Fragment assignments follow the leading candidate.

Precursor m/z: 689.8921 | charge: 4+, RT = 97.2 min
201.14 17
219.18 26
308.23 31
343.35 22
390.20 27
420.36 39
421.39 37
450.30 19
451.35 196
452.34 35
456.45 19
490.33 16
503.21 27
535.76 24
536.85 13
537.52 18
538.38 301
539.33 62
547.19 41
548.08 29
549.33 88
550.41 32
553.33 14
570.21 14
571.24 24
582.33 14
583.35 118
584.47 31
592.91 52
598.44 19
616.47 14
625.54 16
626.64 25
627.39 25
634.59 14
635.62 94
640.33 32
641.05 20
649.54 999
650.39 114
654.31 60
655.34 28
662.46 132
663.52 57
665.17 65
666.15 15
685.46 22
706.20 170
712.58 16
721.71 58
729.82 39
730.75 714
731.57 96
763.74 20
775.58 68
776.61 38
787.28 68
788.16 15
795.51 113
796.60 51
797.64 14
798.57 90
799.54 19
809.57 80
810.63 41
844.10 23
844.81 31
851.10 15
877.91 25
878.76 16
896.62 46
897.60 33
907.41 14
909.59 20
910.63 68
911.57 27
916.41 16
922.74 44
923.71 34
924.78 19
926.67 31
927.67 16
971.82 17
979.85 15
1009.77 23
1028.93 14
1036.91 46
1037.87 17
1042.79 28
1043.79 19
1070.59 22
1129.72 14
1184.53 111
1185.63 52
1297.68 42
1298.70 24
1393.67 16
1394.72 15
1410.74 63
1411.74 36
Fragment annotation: y(1) (451.35); y(2) (538.38); y(3) (685.46); y(3)^2 (343.35); y(4) (798.57); y(5) (926.67); y(10)^2 (730.75); y(11)^2 (787.28); y(12)^2 (844.10); b(1) (420.36); b(2) (583.35); b(4) (795.51); b(5) (910.63); b(6) (1070.59); b(7) (1184.53); b(8) (1297.68); b(8)^2 (649.54); b(9) (1410.74); b(9)^2 (706.20); y(1) M+1 (452.34); y(2) M+1 (539.33); b(2) M+1 (584.47); b(4) M+1 (796.60); y(4) M+1 (799.54); b(5) M+1 (911.57); y(5) M+1 (927.67); b(7) M+1 (1185.63); b(8) M+1 (1298.70); b(9) M+1 (1411.74)
Interpretation: [iTRAQ8plex]-DYVLDC[Carbamidomethyl]NILPPLLQLFSK[iTRAQ8plex] - high, 99%
Molecular formula: C114[13C]14H206N28[15N]2O34S
Mass error: -1.8 ppm
Share of listed intensity explained: 60%
Bonds covered: 13 of 17
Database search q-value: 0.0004
Source protein: Importin subunit alpha-5 (Kpna1, P83953)
Protein positions: 205-222
Neutral mass: 2755.539 Da
Order taken from the database: V3-L4, P10-L13

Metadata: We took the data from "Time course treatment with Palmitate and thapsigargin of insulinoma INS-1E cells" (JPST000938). Material from Rattus rattus was analysed. Sample conditions: material: INS-1E insulinoma cells; strain: INS-1E. Enzyme used for proteolysis: trypsin. Spectra were recorded on LTQ Orbitrap Velos using CID fragmentation. The fragment scans are low resolution (about ±0.5 m/z).